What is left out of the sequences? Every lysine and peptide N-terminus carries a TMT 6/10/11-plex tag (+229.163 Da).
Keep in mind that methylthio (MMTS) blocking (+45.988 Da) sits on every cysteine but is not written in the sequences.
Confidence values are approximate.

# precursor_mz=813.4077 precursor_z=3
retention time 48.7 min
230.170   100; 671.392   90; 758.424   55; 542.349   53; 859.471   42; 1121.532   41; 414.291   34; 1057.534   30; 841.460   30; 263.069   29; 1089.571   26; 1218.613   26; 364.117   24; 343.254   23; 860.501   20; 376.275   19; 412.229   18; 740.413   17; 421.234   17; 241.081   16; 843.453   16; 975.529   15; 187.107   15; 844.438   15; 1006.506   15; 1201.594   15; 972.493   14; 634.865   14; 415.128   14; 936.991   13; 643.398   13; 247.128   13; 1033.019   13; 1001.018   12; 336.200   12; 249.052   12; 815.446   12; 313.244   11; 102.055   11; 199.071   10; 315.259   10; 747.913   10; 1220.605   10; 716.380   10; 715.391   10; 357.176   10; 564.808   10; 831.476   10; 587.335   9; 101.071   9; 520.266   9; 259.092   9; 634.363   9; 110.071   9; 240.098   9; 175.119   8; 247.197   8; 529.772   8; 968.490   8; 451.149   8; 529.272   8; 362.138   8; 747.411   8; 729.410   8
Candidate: LAQESTM(ox)DVENDKQQLD (confidence 99%)
Modified residues: oxidation on M7 | Molecular formula: C95[13C]8H170N24[15N]2O39S | Mass error: -1.5 ppm | Explained intensity: 70% | Cleavages seen: 14 of 16 | Termini: one end was not made by the enzyme | Order not shown by the fragments: L16-D17
Assigned peaks: 101.071 Q immonium | 102.055 E immonium | 230.170 whole tag | 247.128 y2 | 263.069 internal M(ox)D | 315.259 a1 | 343.254 b1 | 357.176 y3-H2O | 362.138 internal M(ox)DV | 364.117 internal TM(ox)D | 414.291 b2 | 451.149 internal STM(ox)D | 542.349 b3 | 587.335 internal NDK | 643.398 a4 | 671.392 b4 | 715.391 internal NDKQ | 716.380 internal ENDK | 729.410 internal DKQQ | 740.413 b5-H2O | 758.424 b5 | 831.476 a6 | 841.460 b6-H2O | 859.471 b6 | 860.501 y5 | 968.490 b13^2+ | 975.529 y6 | 1006.506 b7 | 1057.534 b8-CH4SO | 1089.571 y7 | 1121.532 b8 | 1201.594 y8-NH3 | 1218.613 y8 | 1220.605 b9

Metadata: Sampled organism(s): Mus musculus. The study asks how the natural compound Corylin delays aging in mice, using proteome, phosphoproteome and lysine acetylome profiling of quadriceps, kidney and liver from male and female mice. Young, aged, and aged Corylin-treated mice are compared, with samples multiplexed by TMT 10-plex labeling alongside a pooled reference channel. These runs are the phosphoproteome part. Sample conditions: strain: C57BL/6J; material: quadriceps muscle; extract: TiO2 phosphopeptide enrichment (acetyl-lysine flow-through); sex: female; mixed groups: young, aged, aged + Corylin, pooled reference. The peptides come from proteins digested with trypsin. The mass spectrometer used for acquisition was Orbitrap Fusion Lumos.